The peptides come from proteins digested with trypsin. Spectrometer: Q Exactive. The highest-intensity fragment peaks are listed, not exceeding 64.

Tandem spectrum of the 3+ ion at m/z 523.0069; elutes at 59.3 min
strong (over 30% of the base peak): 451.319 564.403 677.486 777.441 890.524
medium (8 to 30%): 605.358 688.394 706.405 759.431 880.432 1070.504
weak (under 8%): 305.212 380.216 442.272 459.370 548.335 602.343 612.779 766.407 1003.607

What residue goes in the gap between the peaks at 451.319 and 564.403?
It works out to 113.084, which fits leucine or isoleucine (L/I) (residue mass 113.084).

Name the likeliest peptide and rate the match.
#1 (+304.21)-SGVGTALLLK(+304.21): 0.99

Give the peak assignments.
564.403 y(2); 451.319 y(1); 777.441 b(6); 890.524 b(7); 677.486 y(3); 688.394 b(5)-H2O; 706.405 b(5); 605.358 b(4); 759.431 b(6)-H2O; 1003.607 b(8); 548.335 b(3); 305.212 cleaved tag

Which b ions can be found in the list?
b3, b4, b5, b6, b7 and b8.

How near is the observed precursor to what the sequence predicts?
Theory gives m/z 523.0073; the error is then -0.8 ppm.

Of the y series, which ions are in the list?
y1, y2 and y3.

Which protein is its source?
Transferrin receptor protein 1 (TFRC, P02786), residues 419 to 428.